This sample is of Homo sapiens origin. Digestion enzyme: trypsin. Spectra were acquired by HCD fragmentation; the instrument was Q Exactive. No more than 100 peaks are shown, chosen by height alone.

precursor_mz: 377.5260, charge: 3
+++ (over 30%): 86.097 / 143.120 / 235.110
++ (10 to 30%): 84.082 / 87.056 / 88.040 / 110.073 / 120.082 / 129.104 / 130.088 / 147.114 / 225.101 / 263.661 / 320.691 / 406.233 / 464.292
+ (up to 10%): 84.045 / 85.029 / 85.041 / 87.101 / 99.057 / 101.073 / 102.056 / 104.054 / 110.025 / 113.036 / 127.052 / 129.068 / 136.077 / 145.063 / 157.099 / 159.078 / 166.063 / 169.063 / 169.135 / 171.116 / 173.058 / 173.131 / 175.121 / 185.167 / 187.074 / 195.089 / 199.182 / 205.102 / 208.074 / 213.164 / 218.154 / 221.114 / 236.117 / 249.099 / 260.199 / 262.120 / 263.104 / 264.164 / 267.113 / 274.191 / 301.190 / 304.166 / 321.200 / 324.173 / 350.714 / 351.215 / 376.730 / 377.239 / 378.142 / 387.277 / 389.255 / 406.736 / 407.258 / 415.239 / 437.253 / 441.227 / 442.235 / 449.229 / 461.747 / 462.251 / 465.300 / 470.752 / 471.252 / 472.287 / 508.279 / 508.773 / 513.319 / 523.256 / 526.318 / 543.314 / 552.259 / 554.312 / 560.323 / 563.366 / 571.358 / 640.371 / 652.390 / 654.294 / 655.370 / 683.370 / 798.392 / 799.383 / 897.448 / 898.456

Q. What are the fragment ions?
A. 147.11 is y1+ | 260.20 is y2+ | 464.29 is y4+ | 563.37 is y5+ | 350.71 is y6++ | 415.24 is y7++ | 508.28 is y9++ | 173.06 is b2+ | 129.10 is y1-H2O+ | 130.09 is y1-NH3+ | 406.23 is y7-H2O++ | 470.75 is y8-H2O++ | 88.04 is a1+ | 145.06 is a2+ | 441.23 is HVGF internal | 84.05 is imm(E-H2O) | 84.08 is imm(K-NH3) | 86.10 is imm(L/I) | 102.06 is imm(E) | 110.07 is imm(H) | 120.08 is imm(F) | 87.10 is imm(L/I) iso1 | 351.22 is y6++ iso1 | 406.74 is y7-H2O++ iso1 | 442.24 is HVGF internal iso1 | 465.30 is y4+ iso1 | 471.25 is y8-H2O++ iso1

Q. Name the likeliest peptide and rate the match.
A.
#1 DGEEHVGFLK | 0.99

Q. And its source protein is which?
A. Endoplasmic reticulum membrane protein complex subunit 7 (EMC7, Q9NPA0), residues 70 to 79.